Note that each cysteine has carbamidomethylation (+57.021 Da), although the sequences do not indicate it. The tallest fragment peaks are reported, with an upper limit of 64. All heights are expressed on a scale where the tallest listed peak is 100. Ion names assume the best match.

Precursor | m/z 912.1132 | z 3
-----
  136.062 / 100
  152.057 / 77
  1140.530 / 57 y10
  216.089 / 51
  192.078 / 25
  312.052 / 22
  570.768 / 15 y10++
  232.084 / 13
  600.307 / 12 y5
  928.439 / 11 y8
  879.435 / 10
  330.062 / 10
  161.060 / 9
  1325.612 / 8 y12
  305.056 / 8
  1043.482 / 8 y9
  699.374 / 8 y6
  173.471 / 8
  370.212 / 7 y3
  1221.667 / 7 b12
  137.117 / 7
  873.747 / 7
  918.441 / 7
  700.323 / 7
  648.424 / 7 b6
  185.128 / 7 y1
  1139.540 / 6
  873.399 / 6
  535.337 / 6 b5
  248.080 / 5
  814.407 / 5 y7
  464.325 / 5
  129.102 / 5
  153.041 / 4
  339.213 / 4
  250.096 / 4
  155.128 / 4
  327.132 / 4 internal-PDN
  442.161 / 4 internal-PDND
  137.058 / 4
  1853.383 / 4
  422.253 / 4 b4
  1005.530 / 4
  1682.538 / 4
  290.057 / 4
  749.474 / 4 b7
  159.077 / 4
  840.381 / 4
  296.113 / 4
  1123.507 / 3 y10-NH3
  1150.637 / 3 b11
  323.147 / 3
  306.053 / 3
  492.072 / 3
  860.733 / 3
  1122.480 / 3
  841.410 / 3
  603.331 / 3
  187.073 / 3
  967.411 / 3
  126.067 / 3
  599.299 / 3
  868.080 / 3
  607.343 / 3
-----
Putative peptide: K(+8)EGVILTNESAASTGQPDNDVTEGQR(+10), confident, 99%
Molecular formula: C98[13C]12H182N28[15N]6O46 | Calculated monoisotopic mass: 2733.3172 Da | Backbone bonds with an ion: 15 of 25 | From protein: RNA cytosine C(5)-methyltransferase NSUN2 (NSUN2, Q08J23) | Protein positions: 712-737 | Precursor neutral mass: 2733.318 Da | Order not shown by the fragments: K1-V4, N8-A11, S13-T14, G15-Q16, T22-E23, G24-Q25

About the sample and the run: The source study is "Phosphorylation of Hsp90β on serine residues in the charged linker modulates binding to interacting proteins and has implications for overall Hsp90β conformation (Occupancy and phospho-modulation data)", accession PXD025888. Sample species: Homo sapiens. Instrument | Orbitrap Fusion.